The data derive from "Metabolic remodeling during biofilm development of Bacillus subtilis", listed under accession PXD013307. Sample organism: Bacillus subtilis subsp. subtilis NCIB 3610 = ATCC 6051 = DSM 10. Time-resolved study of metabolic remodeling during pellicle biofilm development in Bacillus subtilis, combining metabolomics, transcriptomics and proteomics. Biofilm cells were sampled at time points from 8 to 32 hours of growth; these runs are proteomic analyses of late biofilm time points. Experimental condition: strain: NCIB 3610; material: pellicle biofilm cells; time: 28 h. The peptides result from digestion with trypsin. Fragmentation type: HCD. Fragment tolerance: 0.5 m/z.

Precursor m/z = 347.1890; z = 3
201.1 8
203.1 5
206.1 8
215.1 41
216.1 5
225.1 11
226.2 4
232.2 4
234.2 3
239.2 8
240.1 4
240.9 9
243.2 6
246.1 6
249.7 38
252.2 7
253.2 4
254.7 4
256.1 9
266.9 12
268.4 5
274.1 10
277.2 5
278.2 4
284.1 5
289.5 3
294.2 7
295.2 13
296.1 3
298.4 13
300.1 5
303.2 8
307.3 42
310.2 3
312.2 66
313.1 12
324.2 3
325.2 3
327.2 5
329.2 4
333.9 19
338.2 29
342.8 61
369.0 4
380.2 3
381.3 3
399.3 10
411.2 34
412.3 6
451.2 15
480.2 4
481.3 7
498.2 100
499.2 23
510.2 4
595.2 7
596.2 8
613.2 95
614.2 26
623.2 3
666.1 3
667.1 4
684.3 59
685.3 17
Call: ELLADSVHR
Certainty: 0.99
Other candidates: none
Elemental formula: C44H74N14O15
Theoretical neutral mass: 1038.5458 Da
Taxon: Bacillus subtilis
Precursor neutral mass: 1038.545 Da
Residues whose order the peaks leave open: E1-L2, H8-R9
Ion assignments:
312.2 y2
411.2 y3
498.2 y4
249.7 y4++
613.2 y5
307.3 y5++
684.3 y6
342.8 y6++
399.3 y7++
295.2 y2-NH3
596.2 y5-NH3
225.1 b2-H2O
338.2 b3-H2O
215.1 a2
412.3 y3 M+1
499.2 y4 M+1
614.2 y5 M+1
685.3 y6 M+1